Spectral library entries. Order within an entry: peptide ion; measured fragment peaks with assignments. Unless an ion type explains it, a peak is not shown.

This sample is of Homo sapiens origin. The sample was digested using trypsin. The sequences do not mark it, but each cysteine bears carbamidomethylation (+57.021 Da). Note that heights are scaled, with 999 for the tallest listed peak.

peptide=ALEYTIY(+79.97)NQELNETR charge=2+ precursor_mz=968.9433
405.2131	356	y3
459.2291	290	b4-H2O
519.2502	405	y4
560.2656	277	b5-H2O
578.2828	552	b5
615.2446	581	y9-NH3++
621.2297	222	YTIY(+79.97) internal
632.3369	800	y5
671.7902	165	y10-NH3++
673.3513	871	b6-H2O
691.3745	384	b6
722.3210	471	y11-NH3++
761.3777	256	y6
812.3643	384	y12++
889.4323	999	y7
934.3832	335	b7
960.4174	426	precursor-NH3++
1003.4877	206	y8
1176.4865	335	b9
1246.5137	492	y9
1460.6466	206	y11
How sure: high, 99%